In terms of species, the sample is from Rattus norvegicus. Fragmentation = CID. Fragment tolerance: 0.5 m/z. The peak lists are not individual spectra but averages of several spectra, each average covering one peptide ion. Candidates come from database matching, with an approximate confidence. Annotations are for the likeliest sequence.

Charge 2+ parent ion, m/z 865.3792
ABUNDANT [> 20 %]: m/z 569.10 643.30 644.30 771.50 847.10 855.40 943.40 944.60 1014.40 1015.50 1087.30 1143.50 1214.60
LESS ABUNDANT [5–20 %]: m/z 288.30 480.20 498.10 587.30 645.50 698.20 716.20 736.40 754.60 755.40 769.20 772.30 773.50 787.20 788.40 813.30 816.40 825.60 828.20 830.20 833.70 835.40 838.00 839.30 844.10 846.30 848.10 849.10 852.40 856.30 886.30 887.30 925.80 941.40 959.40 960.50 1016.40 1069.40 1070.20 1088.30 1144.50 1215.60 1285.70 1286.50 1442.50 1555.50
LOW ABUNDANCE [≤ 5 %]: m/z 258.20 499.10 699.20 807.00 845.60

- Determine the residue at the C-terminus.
  The residue is arginine (R).

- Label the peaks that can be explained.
  y2 +LR (288.30), y5 +PEE (643.30), y6 +Q (771.50), y7 +D (886.30), y8 +G (943.40), y9 +A (1014.40), y10 +E (1143.50), y11 +A (1214.60), y12 +A (1285.70), y14^2+ +GE (736.40), b6 (587.30), b7 +E (716.20), b8 +A (787.20), b9 +G (844.10), b10 +D (959.40), b11 +Q (1087.30), b14 +PEE (1442.50), b15 +L (1555.50), b5-H2O (498.10), b6-H2O (569.10), b7-H2O (698.20), b8-H2O (769.20), b10-H2O (941.40), b11-H2O (1069.40), a9 (816.40), b5-H2O isotope (499.10), y5 isotope (644.30), b7-H2O isotope (699.20), y7 isotope (887.30), y8 isotope (944.60), b10 isotope (960.50), y9 isotope (1015.50), b11 isotope (1088.30), y10 isotope (1144.50), y11 isotope (1215.60), y12 isotope (1286.50)

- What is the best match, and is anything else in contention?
  EEGEAAEAGDQPEELR 99%

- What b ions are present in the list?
  b6, b7, b8, b9, b10, b11, b14 and b15.

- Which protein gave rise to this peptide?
  Tyrosine-protein phosphatase non-receptor type 23 (Ptpn23, O88902), residues 559 to 574.